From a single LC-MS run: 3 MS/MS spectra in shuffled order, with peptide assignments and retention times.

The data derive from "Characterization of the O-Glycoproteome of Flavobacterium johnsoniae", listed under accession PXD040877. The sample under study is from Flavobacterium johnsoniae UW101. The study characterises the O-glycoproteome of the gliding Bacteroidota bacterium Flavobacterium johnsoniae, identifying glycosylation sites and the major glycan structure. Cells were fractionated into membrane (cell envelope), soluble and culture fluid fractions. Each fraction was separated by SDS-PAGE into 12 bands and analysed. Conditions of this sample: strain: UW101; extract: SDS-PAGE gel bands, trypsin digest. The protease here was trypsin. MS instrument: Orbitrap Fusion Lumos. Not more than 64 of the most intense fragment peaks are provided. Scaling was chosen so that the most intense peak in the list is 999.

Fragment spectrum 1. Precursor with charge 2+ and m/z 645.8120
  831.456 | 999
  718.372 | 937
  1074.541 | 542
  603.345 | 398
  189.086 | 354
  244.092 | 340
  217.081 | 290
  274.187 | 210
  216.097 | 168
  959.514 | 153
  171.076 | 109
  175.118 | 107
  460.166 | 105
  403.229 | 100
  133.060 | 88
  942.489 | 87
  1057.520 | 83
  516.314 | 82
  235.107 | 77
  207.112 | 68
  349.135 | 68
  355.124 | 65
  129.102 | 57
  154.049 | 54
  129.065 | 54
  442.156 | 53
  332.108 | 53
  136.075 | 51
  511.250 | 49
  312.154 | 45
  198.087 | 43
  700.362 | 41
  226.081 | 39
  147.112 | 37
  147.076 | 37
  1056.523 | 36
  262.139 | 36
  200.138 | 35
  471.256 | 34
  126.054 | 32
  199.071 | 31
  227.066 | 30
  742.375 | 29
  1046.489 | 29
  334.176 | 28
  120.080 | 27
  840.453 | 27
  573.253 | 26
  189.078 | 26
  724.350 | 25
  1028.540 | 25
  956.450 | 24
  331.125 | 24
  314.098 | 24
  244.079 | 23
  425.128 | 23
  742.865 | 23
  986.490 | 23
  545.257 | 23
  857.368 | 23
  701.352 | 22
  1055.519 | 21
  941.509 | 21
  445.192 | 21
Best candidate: SEN[Deamidated]QIDSLEVR
ID confidence: 99%
Marked peaks: 175.118 (y1), 189.086 (a2), 199.071 (b2-18), 216.097 (N[Deamidated]Q-28 internal), 217.081 (b2), 244.092 (N[Deamidated]Q internal), 274.187 (y2), 314.098 (b3-18), 332.108 (b3), 403.229 (y3), 442.156 (b4-18), 445.192 (DSLE internal), 460.166 (b4), 471.256 (y8-18^2+), 516.314 (y4), 545.257 (a5), 573.253 (b5), 603.345 (y5), 700.362 (y6-18), 701.352 (y6-17), 718.372 (y6), 831.456 (y7), 941.509 (y8-18), 942.489 (y8-17), 959.514 (y8), 1056.523 (y9-18), 1057.520 (y9-17), 1074.541 (y9)
Recorded at 29.6 min

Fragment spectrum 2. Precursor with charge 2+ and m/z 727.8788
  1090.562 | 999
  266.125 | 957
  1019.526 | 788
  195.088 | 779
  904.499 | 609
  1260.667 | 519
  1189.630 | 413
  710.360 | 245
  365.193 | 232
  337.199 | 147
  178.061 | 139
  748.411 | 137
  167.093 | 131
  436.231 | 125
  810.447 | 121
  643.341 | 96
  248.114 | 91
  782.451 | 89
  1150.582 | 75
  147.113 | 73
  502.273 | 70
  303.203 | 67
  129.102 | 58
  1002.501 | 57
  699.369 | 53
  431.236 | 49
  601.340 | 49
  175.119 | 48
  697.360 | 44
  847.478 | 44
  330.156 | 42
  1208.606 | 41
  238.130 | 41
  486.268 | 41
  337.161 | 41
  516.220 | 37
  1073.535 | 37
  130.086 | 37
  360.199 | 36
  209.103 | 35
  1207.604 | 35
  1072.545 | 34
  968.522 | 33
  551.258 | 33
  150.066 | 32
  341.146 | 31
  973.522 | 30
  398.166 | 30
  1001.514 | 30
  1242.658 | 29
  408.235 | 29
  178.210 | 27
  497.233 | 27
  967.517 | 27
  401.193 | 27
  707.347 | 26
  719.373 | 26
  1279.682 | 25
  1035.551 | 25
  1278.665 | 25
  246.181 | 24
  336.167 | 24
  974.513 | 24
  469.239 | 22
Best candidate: GHAVAN[Deamidated]GVFVAAANR
ID confidence: 99%
Marked peaks: 167.093 (a2), 175.119 (y1), 195.088 (b2), 209.103 (HA internal), 238.130 (a3), 248.114 (b3-18), 266.125 (b3), 337.199 (a4), 360.199 (y3), 365.193 (b4), 408.235 (a5), 431.236 (y4), 436.231 (b5), 502.273 (y5), 551.258 (b6), 601.340 (y6), 699.369 (y14^2+), 707.347 (b8), 748.411 (y7), 847.478 (y8), 904.499 (y9), 1002.501 (y10-17), 1019.526 (y10), 1073.535 (y11-17), 1090.562 (y11), 1189.630 (y12), 1260.667 (y13)
Recorded at 25.8 min

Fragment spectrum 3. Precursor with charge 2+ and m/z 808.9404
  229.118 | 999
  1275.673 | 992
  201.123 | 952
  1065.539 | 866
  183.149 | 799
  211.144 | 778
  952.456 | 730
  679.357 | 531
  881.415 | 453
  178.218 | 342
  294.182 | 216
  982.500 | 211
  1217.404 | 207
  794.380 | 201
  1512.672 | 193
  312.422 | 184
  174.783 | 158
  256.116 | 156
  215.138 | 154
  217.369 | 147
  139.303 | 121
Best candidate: DIIPIIASN[Deamidated]THFFK
ID confidence: 98%
Marked peaks: 183.149 (IP-28 internal), 201.123 (a2), 211.144 (IP internal), 229.118 (b2), 294.182 (y2), 679.357 (y5), 794.380 (y6), 881.415 (y7), 952.456 (y8), 1065.539 (y9), 1275.673 (y11)
Recorded at 44.2 min